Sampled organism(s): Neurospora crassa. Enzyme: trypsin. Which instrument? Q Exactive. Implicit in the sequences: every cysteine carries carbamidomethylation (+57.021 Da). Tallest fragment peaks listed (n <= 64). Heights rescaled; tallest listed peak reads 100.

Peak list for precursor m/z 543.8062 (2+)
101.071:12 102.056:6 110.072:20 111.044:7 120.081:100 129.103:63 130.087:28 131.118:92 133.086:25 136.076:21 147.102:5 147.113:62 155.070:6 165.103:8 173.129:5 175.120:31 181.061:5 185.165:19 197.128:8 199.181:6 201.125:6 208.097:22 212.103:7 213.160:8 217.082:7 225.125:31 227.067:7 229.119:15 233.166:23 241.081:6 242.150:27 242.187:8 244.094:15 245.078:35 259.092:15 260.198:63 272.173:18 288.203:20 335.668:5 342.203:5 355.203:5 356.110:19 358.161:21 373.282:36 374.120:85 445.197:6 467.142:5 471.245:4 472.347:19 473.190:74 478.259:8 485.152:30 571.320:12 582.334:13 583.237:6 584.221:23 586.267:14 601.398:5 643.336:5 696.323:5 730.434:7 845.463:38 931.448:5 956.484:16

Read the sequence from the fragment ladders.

The neutral mass is 1085.598 Da for the 2+ precursor at m/z 543.8062.

For the y series, read from the C-terminus and start from water plus a proton (19.018):
y1 147.113: +128.095 = K
y2 260.198: +113.085 = L/I
y3 373.282: +113.084 = L/I
y4 472.347: +99.065 = V
y5 601.398: +129.051 = E
y6 730.434: +129.036 = E
y7 845.463: +115.029 = D
The last y ion falls 241.14 short of MH+, which corresponds to a gap consistent with L/I + Q

Together the steps give [241.14 Da]DEEVLLK, with each open stretch written as its mass. Read L as L or I.

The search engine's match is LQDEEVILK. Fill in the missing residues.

241.14: LQ, 241.143 by calculation
Peptide mass: 1085.597 Da (calculated).

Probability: 99%
Fragment assignments: 101.071 (Q immonium), 102.056 (E immonium), 129.103 (y(1)-H2O), 130.087 (y(1)-NH3), 147.113 (y(1)), 225.125 (b(2)-NH3), 242.150 (b(2)), 242.187 (y(2)-H2O), 260.198 (y(2)), 342.203 (internal EVI), 356.110 (internal DEE-H2O), 358.161 (internal EEV), 373.282 (y(3)), 374.120 (internal DEE), 471.245 (internal EEVI), 472.347 (y(4)), 473.190 (internal DEEV), 478.259 (y(8)-H2O(2+)), 601.398 (y(5)), 696.323 (b(6)-H2O), 730.434 (y(6)), 845.463 (y(7)), 956.484 (y(8)-NH3)